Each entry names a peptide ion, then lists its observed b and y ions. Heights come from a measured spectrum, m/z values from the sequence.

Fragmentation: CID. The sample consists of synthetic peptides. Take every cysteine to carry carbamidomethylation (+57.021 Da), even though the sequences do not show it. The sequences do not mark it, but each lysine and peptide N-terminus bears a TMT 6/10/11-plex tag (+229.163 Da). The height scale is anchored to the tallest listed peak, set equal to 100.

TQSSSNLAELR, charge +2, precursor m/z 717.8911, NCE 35
(288.203 45) [y(2)] | (331.218 9) [b(1)] | (417.246 2) [y(3)] | (459.276 12) [b(2)] | (488.283 5) [y(4)] |
(546.308 9) [b(3)] | (601.367 4) [y(5)] | (633.341 8) [b(4)] | (802.442 8) [y(7)] | (834.415 22) [b(6)] |
(889.474 13) [y(8)] | (947.500 26) [b(7)] | (976.506 21) [y(9)] | (1018.537 28) [b(8)] | (1104.564 22) [y(10)] |
(1147.579 100) [b(9)] | (1260.663 19) [b(10)]

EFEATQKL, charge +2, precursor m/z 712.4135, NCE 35
(359.213 26) [b(1)] | (359.737 3) [y(4)++] | (489.360 23) [y(2)] | (506.281 15) [b(2)] | (617.418 14) [y(3)] |
(635.324 58) [b(3)] | (646.866 100) [b(7)++] | (706.361 7) [b(4)] | (718.466 13) [y(4)] | (789.503 46) [y(5)] |
(807.409 11) [b(5)] | (918.546 24) [y(6)] | (935.467 20) [b(6)] | (1065.614 39) [y(7)]

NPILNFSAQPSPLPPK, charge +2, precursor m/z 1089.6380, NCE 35
(344.213 6) [b(1)] | (376.276 34) [y(1)] | (441.266 3) [b(2)] | (473.328 11) [y(2)] | (554.350 12) [b(3)] |
(570.381 98) [y(3)] | (667.434 16) [b(4)] | (683.465 2) [y(4)] | (780.518 19) [y(5)] | (781.477 23) [b(5)] |
(867.550 5) [y(6)] | (918.035 2) [y(15)++] | (928.545 23) [b(6)] | (964.603 76) [y(7)] | (1015.577 18) [b(7)] |
(1163.699 7) [y(9)] | (1214.673 100) [b(9)] | (1250.731 13) [y(10)] | (1311.726 2) [b(10)] | (1397.799 8) [y(11)] |
(1398.758 19) [b(11)] | (1495.811 1) [b(12)] | (1511.842 9) [y(12)] | (1608.895 51) [b(13)] | (1624.926 4) [y(13)] |
(1835.063 5) [y(15)]

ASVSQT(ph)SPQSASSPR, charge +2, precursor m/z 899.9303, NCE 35
(272.172 3) [y(2)] | (301.207 3) [b(1)] | (359.204 4) [y(3)] | (388.239 8) [b(2)] | (446.236 5) [y(4)] |
(487.308 15) [b(3)] | (517.273 6) [y(5)] | (574.340 7) [b(4)] | (604.305 8) [y(6)] | (656.780 2) [y(12)++] |
(702.398 14) [b(5)] | (706.314 2) [y(13)++] | (732.363 3) [y(7)] | (829.416 53) [y(8)] | (883.412 4) [b(6)] |
(916.448 100) [y(9)] | (970.444 3) [b(7)] | (1067.497 2) [b(8)] | (1097.462 5) [y(10)] | (1195.556 3) [b(9)] |
(1312.553 8) [y(12)] | (1353.625 2) [b(11)] | (1411.621 4) [y(13)] | (1498.653 3) [y(14)] | (1527.689 1) [b(13)]

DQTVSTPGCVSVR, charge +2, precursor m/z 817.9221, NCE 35
(274.187 2) [y(2)] | (345.197 50) [b(1)] | (361.219 4) [y(3)] | (460.288 5) [y(4)] | (473.256 29) [b(2)] |
(531.274 2) [y(10)++] | (574.303 52) [b(3)] | (620.318 3) [y(5)] | (645.827 21) [y(12)++] | (673.372 61) [b(4)] |
(677.340 6) [y(6)] | (760.404 40) [b(5)] | (774.393 100) [y(7)] | (861.452 59) [b(6)] | (875.440 28) [y(8)] |
(962.472 99) [y(9)] | (1015.526 7) [b(8)] | (1061.541 45) [y(10)] | (1162.589 35) [y(11)] | (1175.556 12) [b(9)] |
(1274.625 20) [b(10)] | (1290.647 44) [y(12)] | (1361.657 8) [b(11)] | (1460.725 11) [b(12)]

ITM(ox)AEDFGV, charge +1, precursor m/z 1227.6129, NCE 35
(343.254 1) [b(1)] | (444.302 23) [b(2)] | (591.337 4) [b(3)] | (662.374 5) [b(4)] | (784.318 8) [y(7)] |
(791.417 11) [b(5)] | (885.366 4) [y(8)] | (906.444 67) [b(6)] | (1053.512 52) [b(7)] | (1110.534 100) [b(8)]

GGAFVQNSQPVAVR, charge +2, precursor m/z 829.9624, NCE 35
(274.187 2) [y(2)] | (287.192 5) [b(1)] | (344.213 11) [b(2)] | (345.224 8) [y(3)] | (378.722 1) [y(7)++] |
(415.250 31) [b(3)] | (444.293 2) [y(4)] | (541.346 51) [y(5)] | (562.319 73) [b(4)] | (661.387 58) [b(5)] |
(669.404 16) [y(6)] | (756.436 31) [y(7)] | (789.446 56) [b(6)] | (870.479 35) [y(8)] | (903.489 31) [b(7)] |
(990.521 24) [b(8)] | (998.538 72) [y(9)] | (1097.606 55) [y(10)] | (1118.579 100) [b(9)] | (1215.632 2) [b(10)] |
(1244.675 46) [y(11)] | (1314.700 18) [b(11)] | (1315.712 13) [y(12)] | (1372.733 15) [y(13)] | (1385.737 14) [b(12)] |
(1484.806 26) [b(13)]

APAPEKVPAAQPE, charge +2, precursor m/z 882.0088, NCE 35
(301.207 7) [b(1)] | (469.297 4) [b(3)] | (526.829 4) [b(6)++] | (576.363 11) [b(7)++] | (612.299 5) [y(6)] |
(624.889 1) [b(8)++] | (647.864 2) [y(10)++] | (660.408 11) [b(9)++] | (683.382 2) [y(11)++] | (695.393 16) [b(5)] |
(711.367 2) [y(7)] | (731.909 5) [y(12)++] | (759.956 100) [b(11)++] | (808.482 1) [b(12)++] | (1052.651 4) [b(6)] |
(1068.625 2) [y(8)] | (1151.719 13) [b(7)] | (1294.720 4) [y(10)] | (1390.846 3) [b(10)] | (1462.810 8) [y(12)] |
(1518.904 3) [b(11)]